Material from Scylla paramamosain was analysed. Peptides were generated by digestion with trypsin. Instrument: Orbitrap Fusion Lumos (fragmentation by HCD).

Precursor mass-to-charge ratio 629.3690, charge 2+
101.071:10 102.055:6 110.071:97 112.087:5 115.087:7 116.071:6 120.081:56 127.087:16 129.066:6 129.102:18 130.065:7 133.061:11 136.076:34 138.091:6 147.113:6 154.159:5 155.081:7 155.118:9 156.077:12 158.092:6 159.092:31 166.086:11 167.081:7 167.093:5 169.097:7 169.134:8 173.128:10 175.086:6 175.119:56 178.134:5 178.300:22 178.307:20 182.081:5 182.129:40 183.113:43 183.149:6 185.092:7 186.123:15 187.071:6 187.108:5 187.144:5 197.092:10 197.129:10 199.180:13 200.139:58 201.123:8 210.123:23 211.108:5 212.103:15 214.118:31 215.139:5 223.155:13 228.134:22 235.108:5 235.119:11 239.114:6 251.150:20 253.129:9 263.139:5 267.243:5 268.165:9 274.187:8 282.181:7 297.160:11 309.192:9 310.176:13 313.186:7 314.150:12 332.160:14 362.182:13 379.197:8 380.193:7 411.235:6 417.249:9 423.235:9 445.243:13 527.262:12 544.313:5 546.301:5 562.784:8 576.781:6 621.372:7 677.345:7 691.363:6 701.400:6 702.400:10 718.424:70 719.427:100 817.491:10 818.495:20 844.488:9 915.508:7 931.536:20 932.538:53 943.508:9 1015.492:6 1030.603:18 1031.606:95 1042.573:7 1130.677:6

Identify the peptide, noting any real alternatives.
QVVNVPSFIVR
Match confidence: 0.99

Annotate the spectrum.
175.12 → y1
274.19 → y2
621.37 → y5
718.42 → y6
817.49 → y7
931.54 → y8
1030.60 → y9
228.13 → b2
158.09 → y1-NH3
701.40 → y6-NH3
210.12 → b2-H2O
211.11 → b2-NH3
309.19 → b3-H2O
310.18 → b3-NH3
423.24 → b4-H2O
101.07 → a1
200.14 → a2
313.19 → VVN internal
314.15 → PSF-H2O internal
332.16 → PSF internal
445.24 → PSFI internal
544.31 → PSFIV internal
112.09 → imm. R-NH3
120.08 → imm. F

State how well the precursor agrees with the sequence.
Calculated m/z: 629.3693; error: -0.5 ppm.

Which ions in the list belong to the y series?
y1, y2, y5, y6, y7, y8 and y9.

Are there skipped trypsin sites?
It has none.

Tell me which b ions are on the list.
b2.